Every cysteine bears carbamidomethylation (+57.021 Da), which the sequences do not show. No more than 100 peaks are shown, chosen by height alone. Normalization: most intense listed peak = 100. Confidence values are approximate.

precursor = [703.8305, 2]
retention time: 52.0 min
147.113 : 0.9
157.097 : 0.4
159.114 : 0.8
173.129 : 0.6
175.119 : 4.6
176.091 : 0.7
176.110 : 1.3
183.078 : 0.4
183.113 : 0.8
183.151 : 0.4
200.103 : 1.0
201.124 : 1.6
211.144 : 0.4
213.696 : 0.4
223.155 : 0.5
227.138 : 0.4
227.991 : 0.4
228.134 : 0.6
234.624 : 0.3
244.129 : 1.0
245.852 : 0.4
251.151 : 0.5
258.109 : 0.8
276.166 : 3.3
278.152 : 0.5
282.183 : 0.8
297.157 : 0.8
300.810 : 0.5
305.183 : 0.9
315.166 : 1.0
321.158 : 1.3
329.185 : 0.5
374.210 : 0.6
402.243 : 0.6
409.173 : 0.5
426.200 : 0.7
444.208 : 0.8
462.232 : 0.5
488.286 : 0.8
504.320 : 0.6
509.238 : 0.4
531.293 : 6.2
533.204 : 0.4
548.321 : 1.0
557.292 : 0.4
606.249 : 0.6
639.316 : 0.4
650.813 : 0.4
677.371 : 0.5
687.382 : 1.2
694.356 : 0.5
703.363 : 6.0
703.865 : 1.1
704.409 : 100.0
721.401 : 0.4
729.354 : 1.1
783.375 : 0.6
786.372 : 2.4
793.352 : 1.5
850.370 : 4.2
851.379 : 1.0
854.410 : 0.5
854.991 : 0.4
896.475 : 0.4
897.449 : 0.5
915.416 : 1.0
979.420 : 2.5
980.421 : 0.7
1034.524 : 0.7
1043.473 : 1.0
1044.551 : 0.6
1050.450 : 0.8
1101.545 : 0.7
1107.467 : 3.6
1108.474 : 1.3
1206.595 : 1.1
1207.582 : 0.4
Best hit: ISVGAEGPSM[+15.9949]ADTR
Conf.: 99%
PTMs: oxidation on M10 | Theoretical neutral mass: 1405.6507 Da | Explained intensity: 21% | Cleavages seen: 9 of 13 | Source protein: 5-oxoprolinase (Oplah, P97608) | Protein positions: 719-732 | Protein's organism: Rattus norvegicus | Measured neutral mass: 1405.646 Da | Stretches of unproven order: I1-S2, P8-M10, A11-D12
Ions assigned: 173.129 a2 | 175.119 y1 | 183.113 b2-18 | 201.124 b2 | 228.134 int(VGA) | 244.129 int(SVG) | 258.109 int(GAE) | 276.166 y2 | 282.183 b3-18 | 315.166 int(SVGA) | 462.232 y4 | 557.292 b6 | 729.354 y7-64 | 786.372 y8-64 | 793.352 y7 | 850.370 y8 | 851.379 y8 13C | 915.416 y9-64 | 979.420 y9 | 980.421 y9 13C | 1043.473 y11-64 | 1050.450 y10 | 1107.467 y11 | 1108.474 y11 13C

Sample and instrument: Sample: Rattus norvegicus. Sample conditions: strain: Sprague-Dawley; material: liver; treatment: disulfiram; dose: 100 mg/kg body weight; medium: standard diet; time: 12 weeks. Enzyme used for proteolysis: trypsin. The peptide ions were fragmented by HCD; the mass spectrometer was Q Exactive.